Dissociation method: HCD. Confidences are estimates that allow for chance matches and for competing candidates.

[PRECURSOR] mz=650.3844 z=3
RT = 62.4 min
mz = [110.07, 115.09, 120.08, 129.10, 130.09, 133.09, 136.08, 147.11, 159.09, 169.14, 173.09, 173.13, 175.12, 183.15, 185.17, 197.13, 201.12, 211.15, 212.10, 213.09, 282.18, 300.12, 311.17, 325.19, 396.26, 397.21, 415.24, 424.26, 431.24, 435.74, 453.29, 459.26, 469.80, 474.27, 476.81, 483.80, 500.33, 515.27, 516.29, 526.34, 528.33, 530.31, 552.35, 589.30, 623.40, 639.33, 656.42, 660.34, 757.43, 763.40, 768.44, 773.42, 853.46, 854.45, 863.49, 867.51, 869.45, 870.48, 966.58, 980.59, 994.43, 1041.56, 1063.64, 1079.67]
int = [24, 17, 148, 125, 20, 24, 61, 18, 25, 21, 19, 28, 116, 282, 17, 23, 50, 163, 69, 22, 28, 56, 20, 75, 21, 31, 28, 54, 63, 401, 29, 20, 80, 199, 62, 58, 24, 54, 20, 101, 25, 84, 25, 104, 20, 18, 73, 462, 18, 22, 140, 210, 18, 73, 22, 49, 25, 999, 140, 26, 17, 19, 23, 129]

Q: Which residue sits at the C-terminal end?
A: Arginine (R)

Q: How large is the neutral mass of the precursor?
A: 1948.131 Da, where the mass equals 3 times (m/z − 1.00728).

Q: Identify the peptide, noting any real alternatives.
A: VPNLKPIFGIPLADAVER - 0.99

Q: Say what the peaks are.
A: 175.12 (y1) | 474.27 (y4) | 589.30 (y5) | 660.34 (y6) | 773.42 (y7) | 870.48 (y8) | 435.74 (y8^2) | 197.13 (b2) | 311.17 (b3) | 424.26 (b4) | 552.35 (b5) | 966.58 (b9) | 483.80 (b9^2) | 1079.67 (b10) | 169.14 (a2) | 396.26 (a4) | 183.15 (internal PI-CO) | 211.15 (internal PI) | 212.10 (internal PN) | 282.18 (internal PLA) | 325.19 (internal PNL) | 397.21 (internal PLAD) | 415.24 (internal PIFG) | 453.29 (internal PNLK) | 528.33 (internal PIFGI) | 120.08 (immonium F)

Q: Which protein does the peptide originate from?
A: RalA-binding protein 1 (RALBP1, Q15311), residues 183 to 200.